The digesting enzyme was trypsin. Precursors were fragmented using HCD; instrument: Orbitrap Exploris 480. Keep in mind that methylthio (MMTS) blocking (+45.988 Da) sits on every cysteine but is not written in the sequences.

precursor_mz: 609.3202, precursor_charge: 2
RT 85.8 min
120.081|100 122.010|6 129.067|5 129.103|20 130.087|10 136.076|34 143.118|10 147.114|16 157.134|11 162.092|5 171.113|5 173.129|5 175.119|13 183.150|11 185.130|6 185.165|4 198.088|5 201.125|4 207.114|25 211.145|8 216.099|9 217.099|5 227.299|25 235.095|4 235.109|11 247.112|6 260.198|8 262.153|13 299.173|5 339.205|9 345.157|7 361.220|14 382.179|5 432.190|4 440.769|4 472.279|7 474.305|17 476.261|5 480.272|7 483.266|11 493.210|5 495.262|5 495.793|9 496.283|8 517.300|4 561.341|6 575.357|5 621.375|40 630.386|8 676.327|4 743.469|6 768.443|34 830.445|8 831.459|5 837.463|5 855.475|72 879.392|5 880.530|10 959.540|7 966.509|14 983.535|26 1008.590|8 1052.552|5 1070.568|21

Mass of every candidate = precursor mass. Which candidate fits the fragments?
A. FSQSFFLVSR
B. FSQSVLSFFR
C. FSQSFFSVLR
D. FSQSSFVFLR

Select A (FSQSFFLVSR). Count the b and y ions that match: 10 for A, 6 for B, 8 for C and 6 for D.

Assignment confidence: near certain, 99%
Fragment ions: y1 = 175.119; y2 = 262.153; y3 = 361.220; y4 = 474.305; y5 = 621.375; y6 = 768.443; y7 = 855.475; y8 = 983.535; y9 = 1070.568; b2 = 235.109; y7-18 = 837.463; y8-17 = 966.509; y8-18^2 = 483.266; y9-18 = 1052.552; b2-18 = 217.099; b3-18 = 345.157; b4-18 = 432.190; a2 = 207.114; int. SQ-18 = 198.088; int. SQ = 216.099; int. SFF = 382.179; int. SFFL = 495.262; imm F = 120.081